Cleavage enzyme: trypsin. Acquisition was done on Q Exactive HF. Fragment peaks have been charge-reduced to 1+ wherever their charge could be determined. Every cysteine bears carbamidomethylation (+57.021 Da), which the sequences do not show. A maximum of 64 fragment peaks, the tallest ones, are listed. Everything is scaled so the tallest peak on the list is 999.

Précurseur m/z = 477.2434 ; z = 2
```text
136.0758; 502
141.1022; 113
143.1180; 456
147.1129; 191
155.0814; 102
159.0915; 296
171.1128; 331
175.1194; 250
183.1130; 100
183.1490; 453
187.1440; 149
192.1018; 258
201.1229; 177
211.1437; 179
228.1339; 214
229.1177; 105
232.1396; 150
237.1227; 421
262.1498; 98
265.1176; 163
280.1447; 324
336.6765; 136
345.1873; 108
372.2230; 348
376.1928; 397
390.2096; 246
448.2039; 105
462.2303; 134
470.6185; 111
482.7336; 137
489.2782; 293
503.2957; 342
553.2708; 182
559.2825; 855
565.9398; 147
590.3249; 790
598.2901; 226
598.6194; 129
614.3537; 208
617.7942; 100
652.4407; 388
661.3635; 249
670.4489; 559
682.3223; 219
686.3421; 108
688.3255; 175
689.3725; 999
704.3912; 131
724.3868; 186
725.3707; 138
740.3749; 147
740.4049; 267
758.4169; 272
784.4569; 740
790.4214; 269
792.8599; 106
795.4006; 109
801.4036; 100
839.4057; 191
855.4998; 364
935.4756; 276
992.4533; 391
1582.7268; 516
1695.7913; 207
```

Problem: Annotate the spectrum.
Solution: Y immonium (136.08) | W immonium (159.09) | y1 (175.12) | a2 (237.12) | y2 (262.15) | b2 (265.12) | y5-NH3++ (336.68) | y5++ (345.19) | y3 (390.21) | y4 (503.30) | y5 (689.37) | y6 (790.42)

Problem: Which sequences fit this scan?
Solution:
1. YTWLQSR, 99%

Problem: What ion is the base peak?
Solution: The signal at m/z 689.3725 corresponds to y5, namely the last 5 residues (WLQSR), charge 1+.